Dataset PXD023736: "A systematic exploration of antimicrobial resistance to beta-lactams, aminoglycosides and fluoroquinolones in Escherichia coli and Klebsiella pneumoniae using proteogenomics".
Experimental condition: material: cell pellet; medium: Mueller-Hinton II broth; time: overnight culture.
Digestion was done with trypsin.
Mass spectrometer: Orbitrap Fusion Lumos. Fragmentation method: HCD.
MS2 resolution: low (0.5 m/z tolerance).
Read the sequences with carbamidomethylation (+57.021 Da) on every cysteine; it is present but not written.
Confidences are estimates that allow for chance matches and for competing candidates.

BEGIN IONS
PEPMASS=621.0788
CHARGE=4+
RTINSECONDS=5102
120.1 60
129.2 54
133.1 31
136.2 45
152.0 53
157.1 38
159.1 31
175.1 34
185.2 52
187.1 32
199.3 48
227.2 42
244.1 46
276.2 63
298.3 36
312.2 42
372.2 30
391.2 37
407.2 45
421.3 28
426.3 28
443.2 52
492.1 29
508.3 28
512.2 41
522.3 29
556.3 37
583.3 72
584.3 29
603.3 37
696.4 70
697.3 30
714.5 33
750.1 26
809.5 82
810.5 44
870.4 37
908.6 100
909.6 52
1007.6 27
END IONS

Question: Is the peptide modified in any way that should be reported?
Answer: No modification to report.

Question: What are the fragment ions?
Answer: 175.1 y1, 312.2 y2, 512.2 y4, 583.3 y5, 696.4 y6, 809.5 y7, 908.6 y8, 1007.6 y9, 714.5 y13^2, 750.1 y14^2, 244.1 b2, 372.2 b3, 443.2 b4, 870.4 b8, 157.1 y1-H2O, 426.3 b4-NH3, 556.3 b5 or b11^2, 120.1 immonium F, 584.3 y5 M+1, 697.3 y6 M+1, 810.5 y7 M+1, 909.6 y8 M+1

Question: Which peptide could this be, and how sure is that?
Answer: DQQALDQALAGFDTVVLLAAEHR
Certainty: 90%
Close rivals: none in contention

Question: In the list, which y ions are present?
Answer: y1, y2, y4, y5, y6, y7, y8, y9, y13 and y14.

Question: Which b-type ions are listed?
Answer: b2, b3, b4 and b8.

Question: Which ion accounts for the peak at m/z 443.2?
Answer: The peak at m/z 443.2 is the ion b4, which here means the first 4 residues (DQQA), charge 1+.